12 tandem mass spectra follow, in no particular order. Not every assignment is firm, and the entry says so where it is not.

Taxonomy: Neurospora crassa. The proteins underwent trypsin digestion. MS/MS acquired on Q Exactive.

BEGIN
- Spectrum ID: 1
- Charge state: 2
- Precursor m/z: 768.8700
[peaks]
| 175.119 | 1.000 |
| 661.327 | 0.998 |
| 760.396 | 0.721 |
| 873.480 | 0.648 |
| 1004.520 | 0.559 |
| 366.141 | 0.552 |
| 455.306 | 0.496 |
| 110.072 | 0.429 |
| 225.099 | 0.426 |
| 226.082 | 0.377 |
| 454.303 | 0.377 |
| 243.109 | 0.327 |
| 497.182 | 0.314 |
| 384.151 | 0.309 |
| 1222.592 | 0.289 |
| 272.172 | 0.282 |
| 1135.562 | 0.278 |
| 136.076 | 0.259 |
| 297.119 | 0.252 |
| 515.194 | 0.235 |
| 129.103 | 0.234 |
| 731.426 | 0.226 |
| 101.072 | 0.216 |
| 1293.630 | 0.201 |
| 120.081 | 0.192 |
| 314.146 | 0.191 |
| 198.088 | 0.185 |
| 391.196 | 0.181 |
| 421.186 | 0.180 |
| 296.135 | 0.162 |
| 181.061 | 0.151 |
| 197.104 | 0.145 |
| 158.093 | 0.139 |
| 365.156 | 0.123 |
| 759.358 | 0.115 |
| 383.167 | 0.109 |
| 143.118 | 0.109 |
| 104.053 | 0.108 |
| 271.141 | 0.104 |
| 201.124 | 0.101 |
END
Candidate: QNASMMLVGNVTDR selected as M+1 (very strong)
Explained intensity: 65%
Protein match: ribose-phosphate diphosphokinase (NCU01786, Q1K4Q8)
Explained peaks:
101.072: a1
104.053: imm. M
158.093: y1-NH3
175.119: y1
201.124: int VT
225.099: b2-H2O
226.082: b2-NH3
243.109: b2
271.141: int VGN
296.135: b3-H2O
297.119: b3-NH3
314.146: b3
383.167: b4-H2O
384.151: b4-NH3
391.196: y3
515.194: b5-NH3
661.327: y6
759.358: parent-H2O^2+
760.396: y7
873.480: y8
1004.520: y9
1135.562: y10
1222.592: y11
1293.630: y12

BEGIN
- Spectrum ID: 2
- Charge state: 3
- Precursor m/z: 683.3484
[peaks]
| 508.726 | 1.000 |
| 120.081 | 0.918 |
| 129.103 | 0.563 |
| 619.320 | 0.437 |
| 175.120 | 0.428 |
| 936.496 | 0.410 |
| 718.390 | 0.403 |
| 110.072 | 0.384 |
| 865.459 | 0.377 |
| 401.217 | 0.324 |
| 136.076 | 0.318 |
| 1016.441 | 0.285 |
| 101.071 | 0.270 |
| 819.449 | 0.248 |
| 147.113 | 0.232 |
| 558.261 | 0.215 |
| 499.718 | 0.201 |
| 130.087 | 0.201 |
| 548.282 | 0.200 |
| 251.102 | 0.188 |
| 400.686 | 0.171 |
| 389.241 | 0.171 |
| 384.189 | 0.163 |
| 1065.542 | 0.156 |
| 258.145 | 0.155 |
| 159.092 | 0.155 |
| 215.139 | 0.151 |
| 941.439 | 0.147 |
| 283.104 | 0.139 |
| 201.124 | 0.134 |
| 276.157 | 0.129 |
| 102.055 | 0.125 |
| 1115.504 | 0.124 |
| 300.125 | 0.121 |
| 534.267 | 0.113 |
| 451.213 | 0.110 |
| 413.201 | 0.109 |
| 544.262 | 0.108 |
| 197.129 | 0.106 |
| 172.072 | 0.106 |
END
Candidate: FTERHETDVLTESILEK selected as M+1 (very strong)
Explained intensity: 63%
Protein match: Extragenic suppressor of kinetochore protein 1 (NCU15835, V5IMC7)
Explained peaks:
102.055: imm. E
110.072: imm. H
120.081: imm. F
129.103: y1-H2O
130.087: y1-NH3
147.113: y1
197.129: int LT-H2O
201.124: int SI
215.139: int LT
258.145: y2-H2O
276.157: y2
389.241: y3
400.686: b6^2+
401.217: y7-H2O^2+
451.213: b7^2+
499.718: b8-H2O^2+
508.726: b8^2+
534.267: b4
558.261: b9^2+
718.390: y6
819.449: y7
1016.441: b8
1115.504: b9

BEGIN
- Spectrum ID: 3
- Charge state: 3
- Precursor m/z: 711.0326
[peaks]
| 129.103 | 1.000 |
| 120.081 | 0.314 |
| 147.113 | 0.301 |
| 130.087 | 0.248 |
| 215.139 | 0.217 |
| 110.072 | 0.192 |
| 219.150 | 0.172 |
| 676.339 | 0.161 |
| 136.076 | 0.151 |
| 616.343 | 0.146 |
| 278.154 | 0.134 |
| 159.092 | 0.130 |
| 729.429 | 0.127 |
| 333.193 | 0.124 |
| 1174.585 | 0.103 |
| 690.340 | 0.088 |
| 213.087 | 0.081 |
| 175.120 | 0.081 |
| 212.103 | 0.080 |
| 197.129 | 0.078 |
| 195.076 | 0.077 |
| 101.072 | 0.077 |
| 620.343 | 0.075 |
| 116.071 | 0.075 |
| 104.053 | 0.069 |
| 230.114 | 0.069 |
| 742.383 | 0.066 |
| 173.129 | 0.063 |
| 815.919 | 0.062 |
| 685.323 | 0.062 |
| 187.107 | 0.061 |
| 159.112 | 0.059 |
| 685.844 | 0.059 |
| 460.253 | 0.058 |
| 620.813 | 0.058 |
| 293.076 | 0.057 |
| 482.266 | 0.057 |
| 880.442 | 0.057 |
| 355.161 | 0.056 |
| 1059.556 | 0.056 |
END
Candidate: ELKEFLDRDNHLTQLMK selected as M+1 (strong)
Explained intensity: 58%
Protein match: Sulfite reductase [NADPH] subunit beta (cys-4, Q7S8U6)
Explained peaks:
101.072: imm. Q
104.053: imm. M
110.072: imm. H
120.081: imm. F
129.103: y1-H2O
130.087: y1-NH3
147.113: y1
215.139: a2
278.154: y2
482.266: b4-H2O
620.343: y5
685.844: y11^2+
690.340: b11-H2O^2+
742.383: y12^2+
815.919: y13^2+
880.442: y14^2+

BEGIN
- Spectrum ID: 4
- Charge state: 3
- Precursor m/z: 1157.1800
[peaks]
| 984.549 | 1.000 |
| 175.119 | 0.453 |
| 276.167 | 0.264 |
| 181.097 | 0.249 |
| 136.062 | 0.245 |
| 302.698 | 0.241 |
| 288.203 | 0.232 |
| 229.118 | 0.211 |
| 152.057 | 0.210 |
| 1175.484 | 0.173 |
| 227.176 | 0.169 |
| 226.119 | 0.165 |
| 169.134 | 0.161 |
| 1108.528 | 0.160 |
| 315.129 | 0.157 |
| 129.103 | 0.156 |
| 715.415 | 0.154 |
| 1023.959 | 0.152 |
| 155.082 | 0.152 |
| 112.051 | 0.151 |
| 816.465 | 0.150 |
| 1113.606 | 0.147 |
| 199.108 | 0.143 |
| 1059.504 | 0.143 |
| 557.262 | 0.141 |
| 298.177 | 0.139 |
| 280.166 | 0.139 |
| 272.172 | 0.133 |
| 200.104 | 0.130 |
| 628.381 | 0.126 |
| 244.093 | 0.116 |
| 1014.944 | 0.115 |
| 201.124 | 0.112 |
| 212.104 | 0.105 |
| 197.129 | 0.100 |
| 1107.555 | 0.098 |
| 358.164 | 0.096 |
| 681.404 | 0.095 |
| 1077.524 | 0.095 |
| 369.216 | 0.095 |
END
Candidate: LDETPVPSSDAVLPPSSQENPGTAYS(+79.97)KDDDTR selected as M+1 (very weak) or LDETPVPSSDAVLPPSSQENPGT(+79.97)AYSKDDDTR selected as M+1 (very weak)
Explained peaks, taking the likeliest candidate:
175.119: y1
201.124: a2
229.118: b2
276.167: y2
358.164: b3
1023.959: y19-H3PO4^2+

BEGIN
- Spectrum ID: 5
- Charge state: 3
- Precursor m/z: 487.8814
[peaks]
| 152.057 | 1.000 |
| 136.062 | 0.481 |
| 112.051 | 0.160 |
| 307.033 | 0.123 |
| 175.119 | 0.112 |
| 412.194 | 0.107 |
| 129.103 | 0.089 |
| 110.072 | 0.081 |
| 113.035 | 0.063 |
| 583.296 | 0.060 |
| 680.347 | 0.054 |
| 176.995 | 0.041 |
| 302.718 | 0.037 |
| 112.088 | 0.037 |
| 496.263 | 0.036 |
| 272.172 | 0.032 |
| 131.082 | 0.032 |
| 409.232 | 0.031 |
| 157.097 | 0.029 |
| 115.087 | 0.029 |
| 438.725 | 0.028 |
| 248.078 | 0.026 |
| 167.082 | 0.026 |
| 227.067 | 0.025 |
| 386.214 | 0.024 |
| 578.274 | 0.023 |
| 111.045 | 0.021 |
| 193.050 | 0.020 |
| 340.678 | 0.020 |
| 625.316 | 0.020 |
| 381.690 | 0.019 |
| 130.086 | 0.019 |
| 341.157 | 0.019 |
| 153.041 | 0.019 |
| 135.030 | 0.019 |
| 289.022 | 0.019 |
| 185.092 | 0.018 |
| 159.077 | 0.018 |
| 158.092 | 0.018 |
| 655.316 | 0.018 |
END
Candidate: RDS(+79.97)APSSPSSPHR selected as M+1 (weak) or RDSAPSS(+79.97)PSSPHR selected as M+1 (very weak) or RDSAPS(+79.97)SPSSPHR selected as M+1 (very weak)
Protein match: 1-phosphatidylinositol-4-phosphate 5-kinase (mss4, Q7S575)
Explained peaks, taking the likeliest candidate:
110.072: imm. H
112.088: imm. R-NH3
158.092: y1-NH3
175.119: y1
340.678: y6^2+
341.157: b3-H3PO4
409.232: y3
412.194: b4-H3PO4
496.263: y4
583.296: y5
680.347: y6

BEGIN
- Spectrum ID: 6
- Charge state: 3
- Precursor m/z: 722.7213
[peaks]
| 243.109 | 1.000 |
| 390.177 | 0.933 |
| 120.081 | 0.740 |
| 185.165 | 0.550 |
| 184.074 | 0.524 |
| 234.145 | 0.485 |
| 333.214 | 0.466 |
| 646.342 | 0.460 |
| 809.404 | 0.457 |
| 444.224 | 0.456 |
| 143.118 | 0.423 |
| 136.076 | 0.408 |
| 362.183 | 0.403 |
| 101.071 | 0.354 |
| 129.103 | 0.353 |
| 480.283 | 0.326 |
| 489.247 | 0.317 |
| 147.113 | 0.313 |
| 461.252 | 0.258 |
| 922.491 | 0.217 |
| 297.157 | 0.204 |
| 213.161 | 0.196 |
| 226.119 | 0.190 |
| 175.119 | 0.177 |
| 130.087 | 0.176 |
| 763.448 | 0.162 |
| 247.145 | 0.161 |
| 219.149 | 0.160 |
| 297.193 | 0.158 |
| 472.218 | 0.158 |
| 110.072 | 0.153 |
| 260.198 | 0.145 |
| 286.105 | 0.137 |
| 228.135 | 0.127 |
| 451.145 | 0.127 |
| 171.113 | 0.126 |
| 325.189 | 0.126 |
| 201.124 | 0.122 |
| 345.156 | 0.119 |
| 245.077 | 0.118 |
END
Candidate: LVSSEVFELNN(+0.98)AVAELFRK (very weak) or LVSSEVFELNNAVAELFRK selected as M+1 (very weak) or LVSSEVFELN(+0.98)NAVAELFRK (very weak)
Explained peaks, taking the likeliest candidate:
120.081: imm. F
129.103: y1-H2O
130.087: y1-NH3
147.113: y1
185.165: a2
213.161: b2
763.448: y6

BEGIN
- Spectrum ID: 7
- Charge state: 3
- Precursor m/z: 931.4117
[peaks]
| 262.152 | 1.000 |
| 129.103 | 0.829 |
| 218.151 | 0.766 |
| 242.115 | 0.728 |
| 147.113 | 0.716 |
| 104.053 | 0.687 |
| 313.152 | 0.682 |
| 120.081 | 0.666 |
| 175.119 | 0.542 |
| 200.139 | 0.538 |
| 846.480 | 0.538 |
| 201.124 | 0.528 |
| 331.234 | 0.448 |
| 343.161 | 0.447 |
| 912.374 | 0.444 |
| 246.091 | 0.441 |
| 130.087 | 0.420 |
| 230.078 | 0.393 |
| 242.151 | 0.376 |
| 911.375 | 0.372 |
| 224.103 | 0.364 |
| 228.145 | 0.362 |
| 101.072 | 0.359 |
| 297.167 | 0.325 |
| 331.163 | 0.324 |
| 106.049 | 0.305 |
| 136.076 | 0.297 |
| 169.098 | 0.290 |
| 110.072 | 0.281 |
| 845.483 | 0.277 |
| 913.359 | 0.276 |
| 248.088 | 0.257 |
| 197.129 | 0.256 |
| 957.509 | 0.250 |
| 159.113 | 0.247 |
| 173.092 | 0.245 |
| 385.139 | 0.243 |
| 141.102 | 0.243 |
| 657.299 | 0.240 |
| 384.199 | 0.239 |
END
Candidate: ASTAISELDGSDYFGASS(+79.97)PVHQIDSR selected as M+2 (very weak) or ASTAISELDGSDYFGAS(+79.97)SPVHQIDSR selected as M+2 (very weak) or ASTAISELDGSDY(+79.97)FGASSPVHQIDSR selected as M+2 (very weak)
Explained peaks, taking the likeliest candidate:
101.072: imm. Q
110.072: imm. H
120.081: imm. F
136.076: imm. Y
175.119: y1
242.115: b3-H2O
262.152: y2
313.152: b4-H2O
331.163: b4

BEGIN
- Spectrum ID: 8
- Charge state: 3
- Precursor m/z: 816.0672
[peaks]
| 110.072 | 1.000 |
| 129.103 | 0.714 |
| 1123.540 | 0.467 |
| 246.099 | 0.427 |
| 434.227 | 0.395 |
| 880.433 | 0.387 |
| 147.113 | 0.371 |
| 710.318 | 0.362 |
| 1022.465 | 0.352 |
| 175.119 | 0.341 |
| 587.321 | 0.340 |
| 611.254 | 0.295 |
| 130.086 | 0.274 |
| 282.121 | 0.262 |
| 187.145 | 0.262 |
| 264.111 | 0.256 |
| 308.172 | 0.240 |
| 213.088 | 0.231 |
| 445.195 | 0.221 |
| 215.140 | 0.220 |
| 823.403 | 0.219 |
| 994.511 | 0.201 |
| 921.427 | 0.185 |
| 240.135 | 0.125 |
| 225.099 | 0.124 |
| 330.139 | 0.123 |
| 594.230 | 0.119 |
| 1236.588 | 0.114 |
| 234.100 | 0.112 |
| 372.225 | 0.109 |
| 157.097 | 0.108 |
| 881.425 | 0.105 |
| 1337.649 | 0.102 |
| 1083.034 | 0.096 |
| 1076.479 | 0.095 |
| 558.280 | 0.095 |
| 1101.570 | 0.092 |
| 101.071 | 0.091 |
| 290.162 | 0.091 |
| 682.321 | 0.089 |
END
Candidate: GSHSNQVLGVETLTTTDRDTGEK selected as M+1 (very strong)
Explained intensity: 69%
Protein match: Squalene monooxygenase (NCU08280, Q7S8B3)
Explained peaks:
101.071: imm. Q
110.072: imm. H
129.103: y1-H2O
130.086: y1-NH3
147.113: y1
157.097: int GV
187.145: int TL-CO
215.140: int TL
225.099: int SH
264.111: b3-H2O
282.121: b3
330.139: int SNQ
434.227: y4
594.230: b6-NH3
611.254: b6
710.318: b7
823.403: b8
880.433: b9
921.427: y8
1022.465: y9
1123.540: y10
1236.588: y11
1337.649: y12

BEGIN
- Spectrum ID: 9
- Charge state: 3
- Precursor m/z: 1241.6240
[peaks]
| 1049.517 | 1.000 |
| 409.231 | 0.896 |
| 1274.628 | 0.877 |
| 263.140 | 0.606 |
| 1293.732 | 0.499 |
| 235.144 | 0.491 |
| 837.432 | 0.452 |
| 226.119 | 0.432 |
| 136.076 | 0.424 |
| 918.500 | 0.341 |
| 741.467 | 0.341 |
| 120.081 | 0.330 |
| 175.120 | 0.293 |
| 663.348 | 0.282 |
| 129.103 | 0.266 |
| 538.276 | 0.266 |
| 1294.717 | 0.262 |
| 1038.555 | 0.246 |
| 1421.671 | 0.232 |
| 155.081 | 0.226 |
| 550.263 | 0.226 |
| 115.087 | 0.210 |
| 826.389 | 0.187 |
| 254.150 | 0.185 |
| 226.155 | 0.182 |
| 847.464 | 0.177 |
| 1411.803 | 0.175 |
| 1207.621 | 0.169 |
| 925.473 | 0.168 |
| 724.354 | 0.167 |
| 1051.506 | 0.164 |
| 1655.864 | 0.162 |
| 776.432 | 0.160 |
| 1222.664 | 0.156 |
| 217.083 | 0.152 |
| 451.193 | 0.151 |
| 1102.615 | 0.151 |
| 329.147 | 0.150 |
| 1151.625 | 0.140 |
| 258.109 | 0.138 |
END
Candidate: YVIPTDHVLLAAPGVSATDESYFPQPDLWEPHR selected as M+2 (strong)
Explained intensity: 73%
Protein match: Cytochrome P450 51 (NCU02624, Q7SDI6)
Explained peaks:
120.081: imm. F
136.076: imm. Y
155.081: int PG
175.120: y1
217.083: int TD
226.119: int PQ
235.144: a2
254.150: int PGV
263.140: b2
409.231: y3
451.193: int PTDH
538.276: y4
550.263: int PTDHV
663.348: int PTDHVL
724.354: y5
837.432: y6
925.473: b8
1038.555: b9
1049.517: y8
1151.625: b10
1222.664: b11
1274.628: y10
1293.732: b12
1421.671: y11

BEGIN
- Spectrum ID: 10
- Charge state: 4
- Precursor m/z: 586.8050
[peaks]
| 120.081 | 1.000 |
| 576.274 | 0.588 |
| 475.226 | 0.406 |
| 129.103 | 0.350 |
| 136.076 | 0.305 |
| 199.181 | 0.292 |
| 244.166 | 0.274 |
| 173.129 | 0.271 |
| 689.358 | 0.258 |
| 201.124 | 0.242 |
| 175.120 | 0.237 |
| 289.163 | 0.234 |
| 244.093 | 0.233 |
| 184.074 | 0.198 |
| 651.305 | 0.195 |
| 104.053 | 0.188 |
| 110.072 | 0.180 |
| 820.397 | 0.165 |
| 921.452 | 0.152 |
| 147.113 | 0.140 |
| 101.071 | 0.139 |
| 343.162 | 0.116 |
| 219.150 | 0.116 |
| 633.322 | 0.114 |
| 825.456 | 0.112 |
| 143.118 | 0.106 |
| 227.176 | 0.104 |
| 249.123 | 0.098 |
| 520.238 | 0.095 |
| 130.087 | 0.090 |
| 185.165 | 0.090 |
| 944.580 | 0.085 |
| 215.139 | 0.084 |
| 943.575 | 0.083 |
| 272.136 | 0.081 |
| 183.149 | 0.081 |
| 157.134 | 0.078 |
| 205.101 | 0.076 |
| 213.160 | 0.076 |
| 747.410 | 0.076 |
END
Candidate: KKFESLTVDQVFTMLTGENR selected as M+1 (strong)
Explained intensity: 62%
Protein match: Transcription elongation factor spt-6 (spt-6, Q8NIV6)
Explained peaks:
101.071: imm. Q
104.053: imm. M
120.081: imm. F
129.103: b2^2+
173.129: int SL-CO
175.120: y1
201.124: int SL
215.139: int LT
244.093: int DQ
249.123: int FT
272.136: y2-NH3
289.163: y2
343.162: int VDQ
475.226: y4
576.274: y5
689.358: y6
820.397: y7
921.452: y8

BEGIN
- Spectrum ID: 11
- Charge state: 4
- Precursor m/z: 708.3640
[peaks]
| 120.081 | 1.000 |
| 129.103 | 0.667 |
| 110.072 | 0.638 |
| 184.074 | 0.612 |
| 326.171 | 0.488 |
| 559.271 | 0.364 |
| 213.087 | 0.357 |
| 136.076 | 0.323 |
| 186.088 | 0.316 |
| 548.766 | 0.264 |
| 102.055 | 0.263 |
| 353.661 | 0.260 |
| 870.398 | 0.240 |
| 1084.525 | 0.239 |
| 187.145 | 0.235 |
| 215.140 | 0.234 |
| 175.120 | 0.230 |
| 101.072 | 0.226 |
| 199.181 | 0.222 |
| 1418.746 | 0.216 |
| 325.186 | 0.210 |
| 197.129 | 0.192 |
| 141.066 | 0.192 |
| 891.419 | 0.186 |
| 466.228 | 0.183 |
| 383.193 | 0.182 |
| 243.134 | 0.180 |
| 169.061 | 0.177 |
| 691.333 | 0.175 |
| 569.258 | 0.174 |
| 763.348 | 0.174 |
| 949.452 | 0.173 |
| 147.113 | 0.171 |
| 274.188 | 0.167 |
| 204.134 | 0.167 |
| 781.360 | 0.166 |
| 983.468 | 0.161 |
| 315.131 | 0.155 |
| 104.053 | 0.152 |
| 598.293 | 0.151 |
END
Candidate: QETIDHLLPMFLQMLKDEFPEVR selected as M+1 (very weak) or MAGPQLLQNDSPNGWIVQKFGGTSVGK selected as M+1 (very weak)
Explained peaks, taking the likeliest candidate:
101.072: a1
102.055: imm. E
104.053: imm. M
110.072: imm. H
120.081: imm. F
175.120: y1
274.188: y2
326.171: int PEV
353.661: b6-H2O^2+
569.258: b5-H2O
891.419: y7

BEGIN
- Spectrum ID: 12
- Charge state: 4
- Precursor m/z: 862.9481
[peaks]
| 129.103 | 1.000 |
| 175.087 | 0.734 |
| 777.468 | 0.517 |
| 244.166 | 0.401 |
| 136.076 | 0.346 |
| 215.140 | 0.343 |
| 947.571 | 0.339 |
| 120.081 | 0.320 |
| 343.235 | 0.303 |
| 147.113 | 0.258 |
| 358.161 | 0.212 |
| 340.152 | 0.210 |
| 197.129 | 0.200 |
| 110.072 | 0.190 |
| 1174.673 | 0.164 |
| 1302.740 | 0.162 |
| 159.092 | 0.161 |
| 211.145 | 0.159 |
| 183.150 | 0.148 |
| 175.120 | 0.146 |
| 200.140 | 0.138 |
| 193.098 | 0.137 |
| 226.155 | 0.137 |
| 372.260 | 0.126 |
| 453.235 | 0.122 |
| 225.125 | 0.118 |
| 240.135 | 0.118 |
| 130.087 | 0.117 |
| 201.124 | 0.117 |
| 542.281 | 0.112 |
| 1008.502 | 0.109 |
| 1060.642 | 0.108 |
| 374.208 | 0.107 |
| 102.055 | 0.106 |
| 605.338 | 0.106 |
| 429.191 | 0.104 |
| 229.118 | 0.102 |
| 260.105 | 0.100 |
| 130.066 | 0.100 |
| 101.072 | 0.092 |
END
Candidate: ELDLAKPIYLQTAKNGHFGTNQSFSWEKPK selected as M+1 (very weak) or ELDLAKPIYLQTAKN(+0.98)GHFGTNQSFSWEKPK (very weak)
Explained peaks, taking the likeliest candidate:
101.072: imm. Q
102.055: a1
110.072: imm. H
120.081: imm. F
129.103: y1-H2O
130.087: y1-NH3
136.076: imm. Y
147.113: y1
159.092: imm. W
215.140: a2
225.125: b2-H2O
226.155: y2-H2O
244.166: y2
340.152: b3-H2O
358.161: b3
372.260: y3
374.208: int PIY
453.235: b4-H2O
542.281: b5